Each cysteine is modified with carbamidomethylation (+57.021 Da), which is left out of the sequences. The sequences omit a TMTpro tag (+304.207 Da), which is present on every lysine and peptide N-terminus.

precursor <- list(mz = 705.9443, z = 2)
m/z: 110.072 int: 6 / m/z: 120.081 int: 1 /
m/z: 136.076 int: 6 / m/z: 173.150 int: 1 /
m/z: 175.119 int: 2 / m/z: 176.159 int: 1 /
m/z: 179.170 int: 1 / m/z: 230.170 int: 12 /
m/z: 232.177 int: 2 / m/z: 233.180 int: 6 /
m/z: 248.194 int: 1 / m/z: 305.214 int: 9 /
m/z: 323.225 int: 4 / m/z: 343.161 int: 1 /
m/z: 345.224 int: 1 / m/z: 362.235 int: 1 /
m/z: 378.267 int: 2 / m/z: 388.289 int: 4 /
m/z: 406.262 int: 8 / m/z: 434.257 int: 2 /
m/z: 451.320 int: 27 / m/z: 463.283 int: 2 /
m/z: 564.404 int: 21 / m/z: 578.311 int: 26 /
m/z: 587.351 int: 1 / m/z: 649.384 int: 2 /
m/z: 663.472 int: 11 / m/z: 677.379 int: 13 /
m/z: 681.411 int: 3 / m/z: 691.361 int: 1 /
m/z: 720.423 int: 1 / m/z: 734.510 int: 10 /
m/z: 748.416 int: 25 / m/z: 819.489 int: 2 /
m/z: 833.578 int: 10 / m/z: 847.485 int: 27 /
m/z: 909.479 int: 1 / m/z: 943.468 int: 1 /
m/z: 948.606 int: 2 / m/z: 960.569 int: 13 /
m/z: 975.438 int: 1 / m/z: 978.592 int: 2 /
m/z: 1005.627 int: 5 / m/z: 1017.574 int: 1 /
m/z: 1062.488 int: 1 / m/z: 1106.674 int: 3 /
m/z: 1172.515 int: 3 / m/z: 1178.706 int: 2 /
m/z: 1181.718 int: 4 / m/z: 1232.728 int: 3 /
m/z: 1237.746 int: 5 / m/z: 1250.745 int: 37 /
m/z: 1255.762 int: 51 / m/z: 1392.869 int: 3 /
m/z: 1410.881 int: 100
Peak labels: 451.320 y1+ +K, 564.404 y2+ +L, 663.472 y3+ +V, 734.510 y4+ +A, 833.578 y5+ +V, 948.606 y6+ +D, 1005.627 y7+ +G, 406.262 b1+ +T, 463.283 b2+ +G, 578.311 b3+ +D, 677.379 b4+ +V, 748.416 b5+ +A, 847.485 b6+ +V, 960.569 b7+ +L, 378.267 a1+, 649.384 a4+, 720.423 a5+, 819.489 a6+, 1410.881 precursor+, 343.161 GDVA internal, 305.214 intact tag
Best candidate: TGDVAVLK
Confidence: 99%
Modifications: only the fixed ones; Formula: C51[13C]14H113N11[15N]4O18; Protein match: ADP-ribose glycohydrolase OARD1 (OARD1, A0A9F5I9Q0); Protein's organism: Python bivittatus; Precursor neutral mass: 1409.874 Da

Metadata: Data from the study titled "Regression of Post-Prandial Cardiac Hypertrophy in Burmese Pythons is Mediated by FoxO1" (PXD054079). The sample was obtained from Python bivittatus. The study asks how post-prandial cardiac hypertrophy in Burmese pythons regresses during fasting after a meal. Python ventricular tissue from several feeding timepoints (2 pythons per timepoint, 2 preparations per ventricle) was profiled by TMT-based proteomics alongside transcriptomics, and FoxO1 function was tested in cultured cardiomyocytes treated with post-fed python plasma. Experimental condition: material: heart ventricle tissue; mixed: pooled feeding timepoints (TMT multiplex). The sample was digested using trypsin. Mass spectrometer used: Q Exactive HF-X. Where isotope peaks gave a fragment's charge, it was converted to its singly charged m/z.